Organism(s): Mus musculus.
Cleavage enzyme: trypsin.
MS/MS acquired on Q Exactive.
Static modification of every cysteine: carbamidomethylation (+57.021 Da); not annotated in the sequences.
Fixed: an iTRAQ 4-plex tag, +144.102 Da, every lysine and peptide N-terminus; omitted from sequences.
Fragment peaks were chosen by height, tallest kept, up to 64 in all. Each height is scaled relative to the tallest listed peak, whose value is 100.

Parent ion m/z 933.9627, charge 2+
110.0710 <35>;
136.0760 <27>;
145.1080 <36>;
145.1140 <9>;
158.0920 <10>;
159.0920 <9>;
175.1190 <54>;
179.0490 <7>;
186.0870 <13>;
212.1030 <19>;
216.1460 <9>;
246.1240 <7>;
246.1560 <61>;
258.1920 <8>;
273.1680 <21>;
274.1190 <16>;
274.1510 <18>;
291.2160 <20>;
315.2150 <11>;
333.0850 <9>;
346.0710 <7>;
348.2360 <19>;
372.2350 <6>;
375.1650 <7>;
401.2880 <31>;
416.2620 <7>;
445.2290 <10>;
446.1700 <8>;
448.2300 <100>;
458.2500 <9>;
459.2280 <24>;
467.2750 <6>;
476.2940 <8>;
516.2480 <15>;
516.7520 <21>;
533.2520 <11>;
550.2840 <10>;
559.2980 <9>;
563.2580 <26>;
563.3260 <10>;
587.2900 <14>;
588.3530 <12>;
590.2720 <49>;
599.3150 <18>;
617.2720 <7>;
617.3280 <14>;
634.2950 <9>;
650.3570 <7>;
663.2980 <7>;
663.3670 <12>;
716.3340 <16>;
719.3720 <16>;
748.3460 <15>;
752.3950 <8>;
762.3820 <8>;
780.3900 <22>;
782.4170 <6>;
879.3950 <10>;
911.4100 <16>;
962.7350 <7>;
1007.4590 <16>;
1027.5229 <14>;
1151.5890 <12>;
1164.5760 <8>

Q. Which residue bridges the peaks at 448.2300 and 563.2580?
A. That is a gap of 115.0280, so it matches asparagine (N) with deamidation (residue mass 115.0269).

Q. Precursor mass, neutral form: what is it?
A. The m/z less the proton mass (1.00728), all multiplied by 2, is 1865.911 Da.

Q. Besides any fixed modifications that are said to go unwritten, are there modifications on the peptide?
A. Yes. Reportable: deamidation on N11.

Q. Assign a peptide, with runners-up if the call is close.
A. QANEEYQILAN(deam)SWR
Probability correct: 99%
Competing matches: none found

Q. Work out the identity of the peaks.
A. 448.2300 (y3), 175.1190 (y1), 145.1080 (whole tag), 136.0760 (imm(Y)), 563.2580 (y4), 273.1680 (b1), 716.3340 (b5), 1007.4590 (b7), 587.2900 (b4), 1151.5890 (y9), 158.0920 (y1-NH3), 879.3950 (b6), 634.2950 (y5), 559.2980 (a4), 458.2500 (b3), 159.0920 (imm(W)), 617.2720 (y5-NH3)

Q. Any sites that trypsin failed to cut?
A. There are none.